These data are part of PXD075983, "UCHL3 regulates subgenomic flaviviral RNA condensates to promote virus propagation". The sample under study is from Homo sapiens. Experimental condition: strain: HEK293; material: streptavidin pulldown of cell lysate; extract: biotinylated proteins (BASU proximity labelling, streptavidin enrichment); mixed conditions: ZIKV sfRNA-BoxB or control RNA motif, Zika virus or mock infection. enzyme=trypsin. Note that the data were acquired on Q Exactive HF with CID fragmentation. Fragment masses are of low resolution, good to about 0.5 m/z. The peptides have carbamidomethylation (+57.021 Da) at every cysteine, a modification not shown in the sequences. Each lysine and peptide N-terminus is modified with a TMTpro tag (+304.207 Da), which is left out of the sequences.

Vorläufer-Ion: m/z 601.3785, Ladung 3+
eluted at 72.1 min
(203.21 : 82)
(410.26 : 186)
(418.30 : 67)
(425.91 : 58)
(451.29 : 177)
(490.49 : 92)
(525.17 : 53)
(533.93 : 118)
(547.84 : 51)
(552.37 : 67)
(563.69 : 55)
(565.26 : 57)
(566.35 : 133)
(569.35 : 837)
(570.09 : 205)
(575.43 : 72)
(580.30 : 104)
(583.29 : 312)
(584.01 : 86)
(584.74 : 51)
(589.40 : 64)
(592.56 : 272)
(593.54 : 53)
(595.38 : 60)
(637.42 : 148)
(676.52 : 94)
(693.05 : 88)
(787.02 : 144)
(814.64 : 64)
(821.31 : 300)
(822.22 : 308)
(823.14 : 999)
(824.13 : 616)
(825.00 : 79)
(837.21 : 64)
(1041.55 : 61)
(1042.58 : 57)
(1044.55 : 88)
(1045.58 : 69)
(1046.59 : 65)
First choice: LKESVGEK 0.99
Modified residues: only the fixed ones
Calculated mass: 1801.1131 Da
Mass error: +0.3 ppm
Share of listed intensity explained: 20%
Bonds covered: 7 of 7
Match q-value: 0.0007
Protein match: UBX domain-containing protein 6 (UBXN6, Q9BZV1)
Neutral mass: 1801.114 Da
Order not shown by the fragments: none
Fragment annotation:
* 418.30 = b1
* 425.91 = b2++
* 451.29 = y1
* 490.49 = b3++
* 533.93 = b4++
* 580.30 = y2
* 583.29 = b5++
* 595.38 = precursor-H2O+++
* 637.42 = y3
* 676.52 = b7++
* 693.05 = y7++